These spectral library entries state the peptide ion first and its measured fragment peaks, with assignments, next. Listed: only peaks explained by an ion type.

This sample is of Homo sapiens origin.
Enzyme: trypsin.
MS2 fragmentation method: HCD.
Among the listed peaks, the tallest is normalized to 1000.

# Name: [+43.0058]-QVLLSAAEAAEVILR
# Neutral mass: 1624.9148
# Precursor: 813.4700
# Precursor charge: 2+
# Peak m/z	int	label
1454.865	63	y(14)
1355.793	191	y(13)
1242.705	421	y(12)
1224.688	43	y(12)-H2O
1129.619	918	y(11)
1111.603	41	y(11)-H2O
1042.587	383	y(10)
971.550	616	y(9)
926.495	18	b(9)
900.514	364	y(8)
855.449	20	b(8)
771.470	263	y(7)
726.413	61	b(7)
700.435	217	y(6)
637.365	145	b(6)-H2O
629.400	98	y(5)
584.340	65	b(5)
566.327	82	b(5)-H2O
500.355	125	y(4)
497.307	249	b(4)
401.286	104	y(3)
384.223	851	b(3)
367.199	42	b(3)-NH3
356.228	65	a(3)
288.202	94	y(2)
271.140	1000	b(2)
175.119	87	y(1)
172.071	416	b(1)
144.077	21	a(1)
Probability correct: 0.99